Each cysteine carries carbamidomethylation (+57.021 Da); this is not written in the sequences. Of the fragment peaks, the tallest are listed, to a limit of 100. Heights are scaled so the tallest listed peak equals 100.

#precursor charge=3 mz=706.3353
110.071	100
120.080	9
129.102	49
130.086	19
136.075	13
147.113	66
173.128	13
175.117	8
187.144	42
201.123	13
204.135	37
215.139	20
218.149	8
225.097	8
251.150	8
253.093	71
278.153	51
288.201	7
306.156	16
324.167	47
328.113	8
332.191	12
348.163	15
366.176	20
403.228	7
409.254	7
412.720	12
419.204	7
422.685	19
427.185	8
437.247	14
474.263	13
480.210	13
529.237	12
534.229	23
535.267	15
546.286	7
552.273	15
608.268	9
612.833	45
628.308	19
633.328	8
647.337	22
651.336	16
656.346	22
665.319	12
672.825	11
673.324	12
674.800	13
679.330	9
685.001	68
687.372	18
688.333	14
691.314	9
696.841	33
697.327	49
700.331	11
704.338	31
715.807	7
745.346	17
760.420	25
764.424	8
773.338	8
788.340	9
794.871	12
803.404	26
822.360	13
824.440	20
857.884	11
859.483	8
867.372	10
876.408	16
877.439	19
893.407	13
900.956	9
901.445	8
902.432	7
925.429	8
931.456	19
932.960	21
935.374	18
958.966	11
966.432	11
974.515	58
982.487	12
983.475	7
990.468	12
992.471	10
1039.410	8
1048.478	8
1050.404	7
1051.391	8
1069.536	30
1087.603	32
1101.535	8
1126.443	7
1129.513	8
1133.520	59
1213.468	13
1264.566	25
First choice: HDIYVCM[+15.9949]ISSAHNVAAQGK
P(correct): 0.99
Mods: oxidation on M7; Elemental formula: C89H141N27O29S2; Monoisotopic mass: 2115.9830 Da; Precursor error: +0.5 ppm; Backbone bonds with an ion: 16 of 18; Source protein: Rab GDP dissociation inhibitor (LOC118300425, A0A8D3C1X4); Organism: Scophthalmus maximus; Stretches of unproven order: S10-A11, N13-V14
Explained peaks: 147.113 = y1; 204.135 = y2; 332.191 = y3; 403.228 = y4; 474.263 = y5; 687.372 = y7; 824.440 = y8; 412.720 = y8^2; 982.487 = y10; 1069.536 = y11; 535.267 = y11^2; 745.346 = y14^2; 794.871 = y15^2; 876.408 = y16^2; 932.960 = y17^2; 990.468 = y18^2; 253.093 = b2; 366.176 = b3; 529.237 = b4; 628.308 = b5; 788.340 = b6; 935.374 = b7; 1048.478 = b8; 715.807 = b12^2; 822.360 = b14^2; 857.884 = b15^2; 893.407 = b16^2; 129.102 = y1-H2O; 130.086 = y1-NH3; 900.956 = y17-CH4SO^2; 348.163 = b3-H2O; 225.097 = a2; 685.001 = prec-CH4SO^3; 700.331 = prec-H2O^3; 110.071 = imm(H); 136.075 = imm(Y)
Apparently also in the isolation window: RFDDAVVQSDMK, 2+, precursor 705.84. Ions: 278.153 = y2; 419.204 = b3; 480.210 = y4; 534.229 = b4; 608.268 = y5; 704.338 = b6; 803.404 = b7; 877.439 = y8; 931.456 = b8; 992.471 = y9; 1133.520 = b10; 1264.566 = b11

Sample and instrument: Sample source (organism): Scophthalmus maximus. Experimental condition: material: liver lipid droplets; time: 48 hours post-injection; treatment: PBS injection (control). Proteins were subjected to digestion with trypsin. Acquisition: HCD on Q Exactive HF.